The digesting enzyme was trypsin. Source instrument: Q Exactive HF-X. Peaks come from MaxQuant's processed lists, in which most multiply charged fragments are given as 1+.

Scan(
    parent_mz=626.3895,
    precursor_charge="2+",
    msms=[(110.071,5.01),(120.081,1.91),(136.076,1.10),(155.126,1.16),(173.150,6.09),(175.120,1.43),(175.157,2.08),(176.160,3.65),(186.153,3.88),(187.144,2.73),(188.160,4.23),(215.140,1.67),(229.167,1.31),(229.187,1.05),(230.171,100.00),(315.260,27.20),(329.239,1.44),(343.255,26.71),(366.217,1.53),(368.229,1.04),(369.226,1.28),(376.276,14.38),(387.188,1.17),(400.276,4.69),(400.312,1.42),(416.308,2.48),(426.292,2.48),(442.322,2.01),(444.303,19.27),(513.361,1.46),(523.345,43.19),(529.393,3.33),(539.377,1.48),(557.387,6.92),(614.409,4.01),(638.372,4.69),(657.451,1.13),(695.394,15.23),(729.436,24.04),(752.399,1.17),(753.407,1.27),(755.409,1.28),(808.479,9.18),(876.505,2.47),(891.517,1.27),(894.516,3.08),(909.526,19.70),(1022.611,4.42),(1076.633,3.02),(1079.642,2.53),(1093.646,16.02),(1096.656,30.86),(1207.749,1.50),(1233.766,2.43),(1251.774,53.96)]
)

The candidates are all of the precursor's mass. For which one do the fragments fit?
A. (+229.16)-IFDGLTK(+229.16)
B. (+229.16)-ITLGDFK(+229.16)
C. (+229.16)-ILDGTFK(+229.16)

It is B, (+229.16)-ITLGDFK(+229.16).

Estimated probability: 99%
Assigned peaks:
120.08	immonium F
187.14	TL-CO internal
215.14	TL internal
230.17	intact tag
315.26	a1
343.26	b1
376.28	y1
387.19	TLGD internal
416.31	a2
426.29	b2-H2O
444.30	b2
523.35	y2
529.39	a3
539.38	b3-H2O
557.39	b3
614.41	b4
638.37	y3
695.39	y4
729.44	b5
808.48	y5
876.51	b6
891.52	y6-H2O
909.53	y6
1251.77	prec